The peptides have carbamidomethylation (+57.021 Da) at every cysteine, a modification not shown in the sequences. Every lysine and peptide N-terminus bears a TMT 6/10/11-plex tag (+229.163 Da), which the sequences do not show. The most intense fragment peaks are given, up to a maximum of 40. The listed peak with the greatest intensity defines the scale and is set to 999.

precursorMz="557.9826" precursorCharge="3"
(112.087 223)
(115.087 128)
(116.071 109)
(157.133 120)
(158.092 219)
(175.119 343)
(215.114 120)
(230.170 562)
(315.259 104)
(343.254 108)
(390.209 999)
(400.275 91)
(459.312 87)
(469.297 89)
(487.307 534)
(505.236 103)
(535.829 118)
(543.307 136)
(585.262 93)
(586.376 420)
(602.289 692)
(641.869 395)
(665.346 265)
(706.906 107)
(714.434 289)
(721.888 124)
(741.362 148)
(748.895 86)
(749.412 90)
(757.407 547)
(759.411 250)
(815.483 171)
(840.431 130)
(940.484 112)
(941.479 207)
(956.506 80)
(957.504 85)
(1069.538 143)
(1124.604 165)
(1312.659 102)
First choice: LGSVQTVRPDGTGR (almost certain, 99%)
Chemical formula: C67[13C]4H123N22[15N]O23
Matched intensity: 77%
Bond coverage: 10 of 13
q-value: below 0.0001
Measured neutral mass: 1670.926 Da
Annotation: 112.087 = R-NH3 immonium, 158.092 = y1-NH3, 175.119 = y1, 215.114 = y2-NH3, 230.170 = cleaved tag, 315.259 = a1, 343.254 = b1, 390.209 = y4, 400.275 = b2, 459.312 = a3, 469.297 = b3-H2O, 487.307 = b3, 505.236 = y5, 535.829 = b8++, 585.262 = y6-NH3, 586.376 = b4, 602.289 = y6, 641.869 = b10++, 665.346 = y13++, 714.434 = b5, 741.362 = y7-NH3, 749.412 = b13++, 815.483 = b6, 840.431 = y8-NH3, 941.479 = y9-NH3, 1069.538 = y10-NH3, 1312.659 = y13-NH3

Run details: This one is from Drosophila melanogaster. The sample: material: embryos; time: 18-24 h after egg laying; extract: anti-HA immunoprecipitation; mixed conditions: BRWD3-HA IP and Oregon-R control IP, 3 replicates each. The digest was prepared with trypsin. Instrument: Orbitrap Fusion; fragmentation: HCD.